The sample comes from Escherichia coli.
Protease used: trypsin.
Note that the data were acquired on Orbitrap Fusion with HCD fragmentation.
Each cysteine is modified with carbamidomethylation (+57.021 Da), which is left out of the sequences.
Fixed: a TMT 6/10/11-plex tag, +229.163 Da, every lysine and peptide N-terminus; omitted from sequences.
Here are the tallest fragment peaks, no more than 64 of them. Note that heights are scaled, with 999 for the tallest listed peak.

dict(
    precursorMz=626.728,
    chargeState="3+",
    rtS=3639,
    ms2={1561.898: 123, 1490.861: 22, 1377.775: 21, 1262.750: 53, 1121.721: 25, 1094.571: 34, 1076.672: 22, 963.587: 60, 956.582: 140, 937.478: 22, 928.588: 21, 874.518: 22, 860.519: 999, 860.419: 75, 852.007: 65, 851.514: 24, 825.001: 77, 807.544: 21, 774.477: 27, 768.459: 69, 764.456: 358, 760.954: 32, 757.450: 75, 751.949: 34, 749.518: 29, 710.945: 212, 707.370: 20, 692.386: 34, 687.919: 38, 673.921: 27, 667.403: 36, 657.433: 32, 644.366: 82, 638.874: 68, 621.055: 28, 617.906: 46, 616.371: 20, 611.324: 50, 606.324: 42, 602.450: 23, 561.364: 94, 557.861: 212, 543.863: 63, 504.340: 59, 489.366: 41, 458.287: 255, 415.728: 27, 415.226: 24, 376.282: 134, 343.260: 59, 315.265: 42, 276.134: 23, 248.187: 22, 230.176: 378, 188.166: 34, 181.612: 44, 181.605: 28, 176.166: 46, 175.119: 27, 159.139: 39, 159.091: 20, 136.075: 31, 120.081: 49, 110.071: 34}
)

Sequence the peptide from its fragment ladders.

A precursor at m/z 626.728 with charge 3+ means a neutral mass of 1877.162 Da.

The y series is read from the C-terminus and starts from water plus a proton (19.018):
y1 376.282: +357.264 = K(+229.16)
y2 504.340: +128.058 = Q
y3 667.403: +163.063 = Y
y4 764.456: +97.053 = P
y5 1121.721: +357.265 = K(+229.16)
Difference between MH+ and the last y ion: 756.45 = residues not identified by this step

The b series goes from the N-terminus, and its starting value is a proton (1.007):
b1 343.260: +342.253 = L/I with the terminal +229.16
b2 458.287: +115.027 = D
b3 644.366: +186.079 = W
b4 757.450: +113.084 = L/I

LDWIKPYQK matches; calculated mass 1877.138 Da. Caveat: nothing in these steps tells L from I.

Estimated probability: 0.99
Fragment matches: 136.075 is imm(Y), 159.091 is imm(W), 315.265 is a1+, 343.260 is b1+, 376.282 is y1+, 458.287 is b2+, 504.340 is y2+, 557.861 is b5++, 561.364 is y5++, 616.371 is a3+, 617.906 is y6++, 621.055 is precursor-NH3+++, 644.366 is b3+, 657.433 is internal WIK, 667.403 is y3+, 687.919 is b7++, 710.945 is y7++, 751.949 is b8++, 757.450 is b4+, 764.456 is y4+, 768.459 is y8++, 1121.721 is y5+